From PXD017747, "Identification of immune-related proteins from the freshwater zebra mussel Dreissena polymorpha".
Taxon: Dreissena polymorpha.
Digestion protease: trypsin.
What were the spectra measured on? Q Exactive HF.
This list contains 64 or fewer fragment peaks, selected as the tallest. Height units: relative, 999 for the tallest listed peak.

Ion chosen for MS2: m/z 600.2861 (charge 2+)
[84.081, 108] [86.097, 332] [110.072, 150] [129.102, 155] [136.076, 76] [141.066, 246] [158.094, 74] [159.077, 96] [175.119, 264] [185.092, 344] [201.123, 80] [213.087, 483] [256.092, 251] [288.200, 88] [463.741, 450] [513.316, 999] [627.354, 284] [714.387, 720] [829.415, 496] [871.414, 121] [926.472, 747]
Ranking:
  ASDPDSNPQLR | 0.99
Modifications: none
Elemental formula: C48H78N16O20
Intensity explained: 89%
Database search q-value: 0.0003
Source protein: Cadherin domain-containing protein (DPMN_035204, A0A9D4MA46)
Protein positions: 169-179
Taxon: Dreissena polymorpha
Neutral mass: 1198.558 Da
Peaks accounted for:
- Imm-L/I, 86.10
- b(2)-H2O, 141.07
- y(1)-NH3, 158.09
- b(2), 159.08
- y(1), 175.12
- internal DP-CO, 185.09
- internal DP, 213.09
- b(3)-H2O, 256.09
- y(2), 288.20
- y(8)^2, 463.74
- y(4), 513.32
- y(5), 627.35
- y(6), 714.39
- y(7), 829.42
- y(8), 926.47